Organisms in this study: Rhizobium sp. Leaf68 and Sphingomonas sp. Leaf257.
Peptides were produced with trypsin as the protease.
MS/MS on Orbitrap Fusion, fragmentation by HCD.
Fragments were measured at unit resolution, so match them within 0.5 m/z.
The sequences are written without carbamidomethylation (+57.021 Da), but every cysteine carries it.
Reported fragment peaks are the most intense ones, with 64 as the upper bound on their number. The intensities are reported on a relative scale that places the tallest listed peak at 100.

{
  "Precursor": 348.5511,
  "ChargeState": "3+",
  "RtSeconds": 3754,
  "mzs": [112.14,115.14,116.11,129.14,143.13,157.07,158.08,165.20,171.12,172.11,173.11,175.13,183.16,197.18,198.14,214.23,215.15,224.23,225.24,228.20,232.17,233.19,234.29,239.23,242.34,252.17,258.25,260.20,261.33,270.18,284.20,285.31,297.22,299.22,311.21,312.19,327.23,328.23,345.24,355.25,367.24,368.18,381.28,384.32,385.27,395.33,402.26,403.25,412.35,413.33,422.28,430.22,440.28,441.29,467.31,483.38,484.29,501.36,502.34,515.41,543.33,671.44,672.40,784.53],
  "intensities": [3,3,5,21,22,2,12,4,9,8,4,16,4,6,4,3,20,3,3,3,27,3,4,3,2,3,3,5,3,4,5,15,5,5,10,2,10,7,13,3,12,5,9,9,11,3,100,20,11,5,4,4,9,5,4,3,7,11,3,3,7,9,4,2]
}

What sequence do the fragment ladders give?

The precursor ion at m/z 348.5511 carries charge 3+, so its neutral mass is 1042.631 Da.

From a start of water plus a proton (19.018), the y ions read from the C-terminal end:
y1 175.13: +156.11 = R
y2 232.17: +57.04 = G
y3 345.24: +113.07 = L/I
y4 402.26: +57.02 = G
y5 501.36: +99.10 = V
y7 671.44: +170.08 = possibly A + V, or G + L/I (order not shown)
y8 784.53: +113.09 = L/I
From: last y ion; to: whole peptide (MH+); difference: 259.11 = possibly C(+57.02) + V, or K/Q + M (order not shown)

Stepping through the b ions from the N-terminus, beginning from a proton (1.007):
b2 260.20: +259.19 = possibly C(+57.02) + V, or K/Q + M (order not shown)
b4 430.22: +170.02 = possibly A + V, or G + L/I (order not shown)
b5 543.33: +113.11 = L/I

Given the precursor mass, the b ion at 430.22 and the y ion at 671.44 break bonds that are 57.01 apart: G

Partial sequence: [259.19 Da]LGLVGLGR. Read L as L or I.

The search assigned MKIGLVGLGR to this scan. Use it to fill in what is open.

259.19 Da is MK, whose residues add up to 259.135.
Whole peptide: calculated 1042.632 Da, measured 1042.631.

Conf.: 98%
Peak assignments: 175.13: y1, 232.17: y2, 345.24: y3, 402.26: y4, 501.36: y5, 671.44: y7, 784.53: y8, 260.20: b2, 430.22: b4, 543.33: b5, 158.08: y1-NH3, 215.15: y2-NH3, 327.23: y3-H2O, 385.27: y4-NH3, 355.25: b3-H2O, 412.35: b4-H2O, 384.32: y4-H2O or y8-NH3(2+), 403.25: y4+i, 502.34: y5+i, 672.40: y7+i